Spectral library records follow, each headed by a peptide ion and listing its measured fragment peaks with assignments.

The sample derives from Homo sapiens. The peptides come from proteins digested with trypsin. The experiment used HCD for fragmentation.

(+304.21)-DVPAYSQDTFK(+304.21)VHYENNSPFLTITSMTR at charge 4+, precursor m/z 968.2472
110.071 : 87.97 "H immonium"
120.081 : 18.13 "F immonium"
136.075 : 89.10 "Y immonium"
138.055 : 19.03
175.119 : 28.13 "y1"
230.171 : 15.90
245.128 : 16.95 "PF internal"
305.215 : 22.84 "whole tag"
388.289 : 24.72
420.242 : 67.46 "b1"
451.321 : 19.39
519.311 : 90.48 "b2"
595.285 : 32.00 "y5"
687.401 : 86.00 "b4"
699.715 : 17.43 "b13(3+)"
708.369 : 22.00 "y6"
809.416 : 64.94 "y7"
850.464 : 38.86 "b5"
896.444 : 17.28
902.456 : 20.51
922.502 : 39.74 "y8"
931.004 : 29.88 "b11(2+)"
931.507 : 49.06 "b11(2+) M+1"
937.495 : 16.68 "b6"
980.537 : 34.10 "b12(2+)"
981.040 : 46.06 "b12(2+) M+1"
1049.561 : 17.81
1069.569 : 18.96 "y9"
1070.574 : 20.75 "y9 M+1"
1166.620 : 90.04 "y10"
1167.624 : 100.00 "y10 M+1"
1180.578 : 18.47 "b8"
1253.652 : 24.84 "y11"
1254.652 : 26.28 "y11 M+1"
1368.697 : 15.83
1481.737 : 17.74 "y13"
1482.738 : 20.43 "y13 M+1"
1611.783 : 24.99
1773.840 : 16.17 "y15"
1774.846 : 29.59 "y15 M+1"
Certainty: 99%